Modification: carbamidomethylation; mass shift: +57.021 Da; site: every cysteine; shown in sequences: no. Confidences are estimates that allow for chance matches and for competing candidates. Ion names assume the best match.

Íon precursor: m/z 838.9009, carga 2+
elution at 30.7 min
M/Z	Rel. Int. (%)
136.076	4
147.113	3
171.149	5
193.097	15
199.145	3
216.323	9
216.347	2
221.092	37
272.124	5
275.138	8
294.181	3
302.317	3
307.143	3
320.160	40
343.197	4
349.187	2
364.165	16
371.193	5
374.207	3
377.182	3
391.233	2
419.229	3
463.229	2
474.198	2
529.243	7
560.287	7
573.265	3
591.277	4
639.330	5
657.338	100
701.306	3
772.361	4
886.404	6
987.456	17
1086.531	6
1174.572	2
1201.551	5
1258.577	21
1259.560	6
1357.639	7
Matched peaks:
147.113  y1 +K
307.143  y2 +C
364.165  y3 +G
463.229  y4 +V
560.287  y5 +P
657.338  y6 +P
772.361  y7 +D
886.404  y8 +N
987.456  y9 +T
1086.531  y10 +V
1201.551  y11 +D
1258.577  y12 +G
1357.639  y13 +V
221.092  b2 +GY
320.160  b3 +V
419.229  b4 +V
591.277  b6 +GD
573.265  b6-H2O
193.097  a2
391.233  a4
171.149  int VV-CO
199.145  int VV
272.124  int VGD
294.181  int PPV
371.193  int VVGD
136.076  Imm-Y
Possible identities: {"GYVVGDVTNDPPVGCK": "secure, 99%"}
Mods: only the fixed ones
Mass error: -0.2 ppm
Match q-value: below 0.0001
Observed mass: 1675.787 Da

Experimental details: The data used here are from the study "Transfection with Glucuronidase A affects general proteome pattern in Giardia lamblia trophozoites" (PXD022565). The analysed material came from Giardia duodenalis assemblage B. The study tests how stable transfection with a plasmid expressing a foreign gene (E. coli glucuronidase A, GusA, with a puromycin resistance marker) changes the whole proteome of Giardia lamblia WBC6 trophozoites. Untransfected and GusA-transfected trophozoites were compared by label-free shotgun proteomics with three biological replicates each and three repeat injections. Recorded for this sample: strain: WBC6; material: trophozoites; genotype: wild type (untransfected); medium: modified TYI-S-33. Protease used: trypsin. Peptides were fragmented with HCD and the spectra were recorded on Q Exactive HF.